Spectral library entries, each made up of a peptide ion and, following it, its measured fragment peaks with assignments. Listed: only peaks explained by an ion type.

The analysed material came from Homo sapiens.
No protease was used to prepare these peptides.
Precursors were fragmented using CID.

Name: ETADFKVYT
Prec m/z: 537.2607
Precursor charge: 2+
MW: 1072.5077
283.128 <57.0> = y2
399.151 <46.0> = b4-H2O
463.733 <16.8> = y8-H2O++
468.725 <32.3> = b8-H2O++
477.733 <10.8> = b8++
510.296 <54.2> = y4
528.255 <83.0> = prec-H2O++
546.219 <19.4> = b5-H2O
657.352 <19.0> = y5
674.317 <11.4> = b6-H2O
772.383 <17.7> = y6
773.383 <100.0> = b7-H2O
791.389 <22.7> = b7
843.415 <20.3> = y7
936.448 <88.0> = b8-H2O
954.451 <22.3> = b8
Est. probability: 99%

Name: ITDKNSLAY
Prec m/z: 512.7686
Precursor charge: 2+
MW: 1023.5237
253.118 <26.6> = y2
312.153 <1.8> = b3-H2O
330.163 <1.8> = b3
345.174 <2.0> = internal TDK
366.203 <1.8> = y3
386.711 <3.1> = b7++
413.228 <7.7> = b8-H2O++
413.720 <12.9> = b8-NH3++
422.232 <20.9> = b8++
447.226 <2.1> = y8-H2O++
458.256 <1.9> = b4
503.763 <41.2> = prec-H2O++
659.333 <2.6> = b6
754.406 <4.2> = b7-H2O
772.419 <48.7> = b7
810.398 <47.7> = y7
826.423 <2.3> = b8-NH3
843.456 <100.0> = b8
911.446 <14.2> = y8
Est. probability: 99%

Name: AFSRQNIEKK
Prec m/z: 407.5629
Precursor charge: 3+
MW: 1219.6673
120.081 <5.0> = imm(F)
129.103 <1.2> = y1-H2O
147.113 <1.2> = y1
191.118 <19.1> = a2
219.113 <6.0> = b2
275.207 <6.8> = y2
344.165 <1.5> = b6-NH3++
352.678 <1.8> = b6++
383.884 <6.6> = y9+++
386.242 <6.1> = y3-H2O
400.216 <1.6> = b7-H2O++
401.559 <19.7> = prec-H2O+++
458.272 <2.3> = y7++
464.735 <2.1> = b8-H2O++
473.739 <5.0> = b8++
492.783 <6.4> = y8-H2O++
493.277 <14.2> = y8-NH3++
501.788 <100.0> = y8++
517.338 <1.5> = y4
566.321 <1.5> = y9-H2O++
566.810 <3.5> = y9-NH3++
575.323 <15.8> = y9++
704.352 <2.0> = b6
Est. probability: 99%

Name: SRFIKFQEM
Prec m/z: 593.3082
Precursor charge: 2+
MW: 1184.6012
244.137 <9.3> = b2
261.090 <24.2> = y2-H2O
276.132 <14.4> = internal FQ
374.176 <7.8> = b3-NH3
381.228 <21.1> = b6-H2O++
389.149 <25.0> = y3-H2O
391.206 <8.0> = b3
405.178 <16.1> = internal FQE
407.157 <7.3> = y3
445.745 <12.3> = b7-NH3++
454.262 <10.6> = b7++
476.297 <15.3> = a4
487.264 <6.1> = b4-NH3
504.293 <100.0> = b4
509.777 <19.6> = b8-H2O++
510.266 <21.4> = b8-NH3++
518.782 <35.3> = b8++
533.271 <13.1> = internal KFQE
537.200 <4.6> = y4-NH3
554.230 <19.4> = y4
584.792 <34.8> = prec-NH3++
632.389 <73.4> = b5
682.321 <30.7> = y5
761.444 <24.0> = b6-H2O
779.461 <28.1> = b6
907.517 <40.2> = b7
942.476 <9.6> = y7
Est. probability: 99%